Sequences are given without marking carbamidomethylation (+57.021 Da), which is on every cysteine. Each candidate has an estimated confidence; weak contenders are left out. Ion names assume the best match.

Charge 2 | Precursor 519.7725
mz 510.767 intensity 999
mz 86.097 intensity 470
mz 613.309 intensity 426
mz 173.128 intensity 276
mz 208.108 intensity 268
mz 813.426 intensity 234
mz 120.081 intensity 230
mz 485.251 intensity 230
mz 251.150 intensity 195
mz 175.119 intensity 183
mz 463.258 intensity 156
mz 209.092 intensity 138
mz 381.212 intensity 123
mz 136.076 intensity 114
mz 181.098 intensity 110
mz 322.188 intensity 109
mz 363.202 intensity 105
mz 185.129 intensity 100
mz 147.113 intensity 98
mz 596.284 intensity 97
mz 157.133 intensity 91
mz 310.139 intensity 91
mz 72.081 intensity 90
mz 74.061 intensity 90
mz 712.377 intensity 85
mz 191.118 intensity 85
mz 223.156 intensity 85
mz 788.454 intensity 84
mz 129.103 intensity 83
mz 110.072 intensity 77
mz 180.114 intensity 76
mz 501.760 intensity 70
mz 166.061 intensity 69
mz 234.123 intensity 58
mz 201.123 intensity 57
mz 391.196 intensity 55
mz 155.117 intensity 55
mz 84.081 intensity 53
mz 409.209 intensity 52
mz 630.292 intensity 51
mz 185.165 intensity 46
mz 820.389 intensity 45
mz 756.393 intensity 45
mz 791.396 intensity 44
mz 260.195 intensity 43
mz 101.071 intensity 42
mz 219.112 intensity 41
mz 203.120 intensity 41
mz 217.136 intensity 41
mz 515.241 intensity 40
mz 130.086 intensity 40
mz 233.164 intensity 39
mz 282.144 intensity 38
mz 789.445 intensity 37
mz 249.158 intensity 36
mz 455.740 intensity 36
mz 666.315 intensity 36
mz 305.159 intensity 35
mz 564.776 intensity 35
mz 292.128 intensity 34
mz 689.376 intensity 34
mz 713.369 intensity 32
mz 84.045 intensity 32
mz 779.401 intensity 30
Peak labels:
y1: 175.119
y2: 322.188
y3: 485.251
y4: 613.309
y5: 712.377
y6: 813.426
y7 2+: 455.740
y2-NH3: 305.159
y4-NH3: 596.284
b2-H2O: 208.108
b2-NH3: 209.092
b3-NH3: 310.139
b4-NH3: 409.209
a1: 101.071
p-H2O 2+: 510.767
int. TV-CO: 173.128
int. TV: 201.123
int. QY: 292.128
int. VQY: 391.196
imm. V: 72.081
imm. T: 74.061
imm. Q-NH3: 84.045
imm. F: 120.081
imm. Y: 136.076
Putative IDs:
  QPTVQYFR - 0.99
Modified residues: none | Formula: C48H71N13O13 | Intensity explained: 57% | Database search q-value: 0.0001 | Protein: Vitellogenin (PSYICH_LOCUS4678, A0A9P0GB72) | Species: Psylliodes chrysocephalus | Order not fixed by the main ion series: none

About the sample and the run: Origin (species): Psylliodes chrysocephalus. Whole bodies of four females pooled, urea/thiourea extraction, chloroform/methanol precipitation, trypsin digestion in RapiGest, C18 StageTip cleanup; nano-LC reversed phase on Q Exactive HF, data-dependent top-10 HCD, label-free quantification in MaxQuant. Experimental condition: material: whole body, adult females (pool of 4). The digesting enzyme was trypsin. Method used for fragmentation: HCD.